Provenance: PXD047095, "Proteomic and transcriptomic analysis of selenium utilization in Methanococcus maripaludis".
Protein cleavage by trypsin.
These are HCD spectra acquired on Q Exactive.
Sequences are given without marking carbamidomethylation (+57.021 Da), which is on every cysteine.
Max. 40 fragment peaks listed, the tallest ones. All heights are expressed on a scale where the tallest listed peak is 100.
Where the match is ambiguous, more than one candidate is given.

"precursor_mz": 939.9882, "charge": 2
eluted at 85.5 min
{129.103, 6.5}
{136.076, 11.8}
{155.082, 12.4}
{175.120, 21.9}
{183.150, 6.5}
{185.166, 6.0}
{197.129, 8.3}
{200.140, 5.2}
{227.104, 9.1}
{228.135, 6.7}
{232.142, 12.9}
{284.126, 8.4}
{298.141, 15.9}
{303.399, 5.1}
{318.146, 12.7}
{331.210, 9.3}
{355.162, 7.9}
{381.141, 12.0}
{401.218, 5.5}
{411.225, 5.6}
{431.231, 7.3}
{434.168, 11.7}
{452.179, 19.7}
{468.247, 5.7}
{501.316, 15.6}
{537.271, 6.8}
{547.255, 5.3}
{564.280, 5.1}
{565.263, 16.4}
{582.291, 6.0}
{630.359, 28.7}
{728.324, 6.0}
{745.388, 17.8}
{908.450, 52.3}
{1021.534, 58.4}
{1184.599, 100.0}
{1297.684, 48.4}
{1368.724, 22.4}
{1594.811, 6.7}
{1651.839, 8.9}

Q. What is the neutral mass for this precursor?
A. 1877.962 Da, the result of (m/z minus 1.00728) times 2.

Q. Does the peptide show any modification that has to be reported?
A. No reportable modification.

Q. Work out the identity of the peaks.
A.
m/z 136.08: immonium Y
m/z 155.08: internal-GP
m/z 175.12: y1
m/z 200.14: a2
m/z 227.10: internal-PE
m/z 228.14: b2
m/z 232.14: y2
m/z 284.13: internal-GPE
m/z 298.14: internal-PEA
m/z 331.21: y3
m/z 355.16: internal-GPEA
m/z 411.23: internal-PEAL
m/z 501.32: y5
m/z 564.28: b6-18
m/z 565.26: b6-17
m/z 582.29: b6
m/z 630.36: y6
m/z 745.39: y7
m/z 908.45: y8
m/z 1021.53: y9
m/z 1184.60: y10
m/z 1297.68: y11
m/z 1368.72: y12
m/z 1594.81: y14
m/z 1651.84: y15

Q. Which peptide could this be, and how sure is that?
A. INGPEALYLYDEGIVGR
Probability: 99%
Other candidates: n/a

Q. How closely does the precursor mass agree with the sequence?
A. Calculated m/z: 939.9834; error: +5.1 ppm.

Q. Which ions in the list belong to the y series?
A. y1, y2, y3, y5, y6, y7, y8, y9, y10, y11, y12, y14 and y15.